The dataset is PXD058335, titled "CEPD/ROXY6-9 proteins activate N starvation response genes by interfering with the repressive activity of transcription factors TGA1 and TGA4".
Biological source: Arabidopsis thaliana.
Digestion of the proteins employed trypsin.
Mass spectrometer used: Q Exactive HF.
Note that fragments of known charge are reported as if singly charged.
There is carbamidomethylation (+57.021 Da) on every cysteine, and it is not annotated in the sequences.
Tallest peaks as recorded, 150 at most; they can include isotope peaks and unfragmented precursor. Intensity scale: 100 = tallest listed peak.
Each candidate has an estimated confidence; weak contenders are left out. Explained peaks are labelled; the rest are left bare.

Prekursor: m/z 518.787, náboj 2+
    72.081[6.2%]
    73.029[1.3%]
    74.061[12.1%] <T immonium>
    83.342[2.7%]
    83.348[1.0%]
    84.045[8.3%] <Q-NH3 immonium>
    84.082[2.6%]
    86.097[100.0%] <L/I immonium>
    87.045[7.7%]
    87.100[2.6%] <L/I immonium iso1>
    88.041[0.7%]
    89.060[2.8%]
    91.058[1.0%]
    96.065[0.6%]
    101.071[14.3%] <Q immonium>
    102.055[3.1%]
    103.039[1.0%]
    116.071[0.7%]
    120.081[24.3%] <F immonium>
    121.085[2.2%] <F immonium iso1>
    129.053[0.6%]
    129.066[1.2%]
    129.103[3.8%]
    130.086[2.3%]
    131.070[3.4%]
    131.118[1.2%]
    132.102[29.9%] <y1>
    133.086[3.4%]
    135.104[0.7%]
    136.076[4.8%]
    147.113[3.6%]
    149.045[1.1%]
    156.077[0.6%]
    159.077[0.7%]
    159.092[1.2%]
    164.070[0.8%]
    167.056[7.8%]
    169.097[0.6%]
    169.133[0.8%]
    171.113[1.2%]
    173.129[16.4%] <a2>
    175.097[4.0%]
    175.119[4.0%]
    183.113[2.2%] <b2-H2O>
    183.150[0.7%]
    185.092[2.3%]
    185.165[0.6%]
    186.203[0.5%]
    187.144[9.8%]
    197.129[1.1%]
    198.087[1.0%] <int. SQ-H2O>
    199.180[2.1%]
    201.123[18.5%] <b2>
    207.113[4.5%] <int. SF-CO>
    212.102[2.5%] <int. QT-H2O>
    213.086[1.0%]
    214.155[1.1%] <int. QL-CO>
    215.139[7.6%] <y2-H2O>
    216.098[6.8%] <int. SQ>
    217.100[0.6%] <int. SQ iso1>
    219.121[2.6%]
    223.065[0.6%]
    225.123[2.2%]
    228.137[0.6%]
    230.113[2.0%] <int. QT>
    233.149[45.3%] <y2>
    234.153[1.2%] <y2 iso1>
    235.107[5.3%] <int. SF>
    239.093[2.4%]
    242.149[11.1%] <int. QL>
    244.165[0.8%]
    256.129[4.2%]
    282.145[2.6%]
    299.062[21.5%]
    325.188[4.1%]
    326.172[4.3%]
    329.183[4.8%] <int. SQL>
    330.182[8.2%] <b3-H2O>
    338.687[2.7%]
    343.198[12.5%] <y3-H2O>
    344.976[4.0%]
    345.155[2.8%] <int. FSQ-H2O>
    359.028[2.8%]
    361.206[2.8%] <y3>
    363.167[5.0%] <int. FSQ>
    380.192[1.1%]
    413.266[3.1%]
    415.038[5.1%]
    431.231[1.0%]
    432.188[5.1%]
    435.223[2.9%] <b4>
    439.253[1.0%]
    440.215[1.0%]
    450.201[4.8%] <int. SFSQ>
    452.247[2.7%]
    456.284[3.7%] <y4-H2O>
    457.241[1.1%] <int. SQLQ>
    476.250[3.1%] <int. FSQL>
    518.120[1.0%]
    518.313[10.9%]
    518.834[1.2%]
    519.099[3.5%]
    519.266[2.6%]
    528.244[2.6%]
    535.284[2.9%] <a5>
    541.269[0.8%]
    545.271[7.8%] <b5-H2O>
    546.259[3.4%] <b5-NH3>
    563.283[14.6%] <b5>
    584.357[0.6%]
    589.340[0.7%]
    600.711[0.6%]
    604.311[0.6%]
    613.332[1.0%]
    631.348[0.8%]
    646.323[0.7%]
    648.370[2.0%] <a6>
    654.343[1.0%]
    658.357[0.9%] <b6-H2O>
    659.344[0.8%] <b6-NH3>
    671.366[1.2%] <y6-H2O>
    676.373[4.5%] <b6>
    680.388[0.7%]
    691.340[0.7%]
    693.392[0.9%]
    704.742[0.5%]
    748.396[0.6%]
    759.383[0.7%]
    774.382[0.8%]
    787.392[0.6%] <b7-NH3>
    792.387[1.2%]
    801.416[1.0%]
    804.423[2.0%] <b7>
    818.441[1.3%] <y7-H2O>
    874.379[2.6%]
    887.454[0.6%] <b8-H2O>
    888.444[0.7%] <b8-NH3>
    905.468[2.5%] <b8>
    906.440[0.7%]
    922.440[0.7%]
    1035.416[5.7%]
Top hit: ISFSQLQTI [99%]
Explained intensity: 66% | Bond coverage: 6 of 8 | Order taken from the database: I1-S2, F3-S4